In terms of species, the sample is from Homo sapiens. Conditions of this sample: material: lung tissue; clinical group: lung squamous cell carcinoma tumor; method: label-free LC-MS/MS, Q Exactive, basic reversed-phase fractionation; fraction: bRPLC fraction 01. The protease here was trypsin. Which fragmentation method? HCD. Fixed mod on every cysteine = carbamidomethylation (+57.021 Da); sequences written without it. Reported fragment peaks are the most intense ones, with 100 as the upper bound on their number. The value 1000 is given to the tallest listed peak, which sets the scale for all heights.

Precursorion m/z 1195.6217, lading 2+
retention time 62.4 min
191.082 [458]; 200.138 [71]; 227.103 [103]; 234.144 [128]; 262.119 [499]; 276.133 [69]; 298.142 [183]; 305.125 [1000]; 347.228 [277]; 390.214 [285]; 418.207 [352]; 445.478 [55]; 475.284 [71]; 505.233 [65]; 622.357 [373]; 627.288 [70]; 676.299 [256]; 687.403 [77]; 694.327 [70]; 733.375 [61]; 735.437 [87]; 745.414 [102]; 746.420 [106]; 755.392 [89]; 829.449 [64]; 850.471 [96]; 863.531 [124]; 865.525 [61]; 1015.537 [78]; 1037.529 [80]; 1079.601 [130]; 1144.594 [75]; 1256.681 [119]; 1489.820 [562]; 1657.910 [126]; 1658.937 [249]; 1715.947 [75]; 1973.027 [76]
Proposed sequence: (carb)-FNISNGGPAPEAITDKIFQISK
Assignment confidence: very high
Other contenders: none
Modified residues: carbamylation on the N-terminus | Chemical formula: C107H168N28O34 | Calculated monoisotopic mass: 2389.2278 Da | Explained intensity: 68% | Backbone bonds with an ion: 14 of 21 | Observed mass: 2389.229 Da
Fragment ions: 234.144 y2, 347.228 y3, 475.284 y4, 622.357 y5, 735.437 y6, 863.531 y7, 1079.601 y9, 1489.820 y13, 745.414 y13^2, 1657.910 y15, 1973.027 y19, 191.082 b1, 305.125 b2, 418.207 b3, 505.233 b4, 676.299 b6, 390.214 a3, 227.103 int. PE, 276.133 int. FQ